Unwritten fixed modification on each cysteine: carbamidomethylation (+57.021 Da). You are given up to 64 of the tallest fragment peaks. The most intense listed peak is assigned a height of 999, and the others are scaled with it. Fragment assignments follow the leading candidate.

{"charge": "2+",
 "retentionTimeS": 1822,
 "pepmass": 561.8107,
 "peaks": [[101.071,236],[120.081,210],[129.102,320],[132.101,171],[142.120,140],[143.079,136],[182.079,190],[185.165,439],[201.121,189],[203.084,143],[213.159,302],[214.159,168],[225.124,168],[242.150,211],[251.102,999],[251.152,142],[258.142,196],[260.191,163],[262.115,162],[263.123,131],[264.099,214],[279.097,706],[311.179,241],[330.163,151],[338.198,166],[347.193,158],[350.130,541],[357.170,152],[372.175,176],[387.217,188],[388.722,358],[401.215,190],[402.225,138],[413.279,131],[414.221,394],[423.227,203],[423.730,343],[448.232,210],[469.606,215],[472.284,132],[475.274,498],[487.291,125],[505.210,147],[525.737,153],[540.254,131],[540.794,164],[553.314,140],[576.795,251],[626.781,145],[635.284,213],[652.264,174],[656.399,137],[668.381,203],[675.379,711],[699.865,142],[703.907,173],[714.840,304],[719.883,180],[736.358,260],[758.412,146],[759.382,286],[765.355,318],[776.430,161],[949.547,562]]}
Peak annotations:
132.101 → y1 +L
347.193 → y3 +SQ
448.232 → y4 +T
759.382 → y7 +PDV
251.152 → b2 +HL
675.379 → b6
338.198 → b6^2
776.430 → b7 +T
388.722 → b7^2
242.150 → y2-H2O
330.163 → y3-NH3
758.412 → b7-H2O
423.227 → b8-H2O^2
101.071 → imm Q
Best match: HLIPDVTSQL 0.99
Precursor mass error: -1.1 ppm; Matched intensity: 21%; Organism: Homo sapiens

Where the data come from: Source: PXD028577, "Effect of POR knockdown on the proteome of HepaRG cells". Material from Homo sapiens was analysed. The sample: strain: HepaRG; material: differentiated HepaRG cells. The enzyme used for digestion was trypsin. Spectrometer: 6550 iFunnel Q-TOF LC/MS.